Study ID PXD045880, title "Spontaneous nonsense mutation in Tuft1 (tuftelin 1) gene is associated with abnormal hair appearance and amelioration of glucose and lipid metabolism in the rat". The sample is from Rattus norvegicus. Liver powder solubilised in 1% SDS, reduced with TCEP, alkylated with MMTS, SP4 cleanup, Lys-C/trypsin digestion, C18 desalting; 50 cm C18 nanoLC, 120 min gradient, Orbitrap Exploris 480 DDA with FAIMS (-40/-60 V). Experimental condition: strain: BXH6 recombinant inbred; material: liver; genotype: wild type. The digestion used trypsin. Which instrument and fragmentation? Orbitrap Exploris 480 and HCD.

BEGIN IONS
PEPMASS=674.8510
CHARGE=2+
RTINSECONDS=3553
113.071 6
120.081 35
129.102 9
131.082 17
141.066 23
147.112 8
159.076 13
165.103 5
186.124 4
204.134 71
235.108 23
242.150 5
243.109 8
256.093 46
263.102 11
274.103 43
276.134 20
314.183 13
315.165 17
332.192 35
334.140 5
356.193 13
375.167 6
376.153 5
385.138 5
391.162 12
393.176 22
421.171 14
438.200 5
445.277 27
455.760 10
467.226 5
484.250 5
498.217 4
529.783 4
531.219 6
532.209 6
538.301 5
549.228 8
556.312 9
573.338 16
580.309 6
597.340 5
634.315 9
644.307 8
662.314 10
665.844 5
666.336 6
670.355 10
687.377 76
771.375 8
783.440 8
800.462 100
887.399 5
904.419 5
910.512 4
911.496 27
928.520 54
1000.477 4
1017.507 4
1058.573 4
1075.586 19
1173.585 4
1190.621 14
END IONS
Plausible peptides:
1) GTDFQLNQLQGK - firm, 99%
PTMs: none | Elemental formula: C58H93N17O20 | Precursor mass error: +6.8 ppm | Explained intensity: 91% | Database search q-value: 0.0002 | Measured neutral mass: 1347.687 Da
Marked peaks:
* 120.081 = Imm-F
* 129.102 = y1-H2O+
* 131.082 = a2+
* 141.066 = b2-H2O+
* 147.112 = y1+
* 159.076 = b2+
* 186.124 = y2-H2O+
* 204.134 = y2+
* 235.108 = int(DF-CO)
* 242.150 = int(QL)
* 243.109 = int(NQ)
* 256.093 = b3-H2O+
* 263.102 = int(DF)
* 274.103 = b3+
* 276.134 = int(FQ)
* 314.183 = y3-H2O+
* 315.165 = y3-NH3+
* 332.192 = y3+
* 356.193 = int(QLN)
* 391.162 = int(DFQ)
* 393.176 = a4+
* 421.171 = b4+
* 445.277 = y4+
* 484.250 = int(QLNQ)
* 529.783 = y9-NH3++
* 531.219 = b5-H2O+
* 532.209 = b5-NH3+
* 538.301 = y9++
* 549.228 = b5+
* 556.312 = y5-NH3+
* 573.338 = y5+
* 634.315 = a6+
* 644.307 = b6-H2O+
* 662.314 = b6+
* 665.844 = parent-H2O++
* 666.336 = parent-NH3++
* 670.355 = y6-NH3+
* 687.377 = y6+
* 783.440 = y7-NH3+
* 800.462 = y7+
* 904.419 = b8+
* 911.496 = y8-NH3+
* 928.520 = y8+
* 1000.477 = b9-NH3+
* 1017.507 = b9+
* 1075.586 = y9+
* 1173.585 = y10-NH3+
* 1190.621 = y10+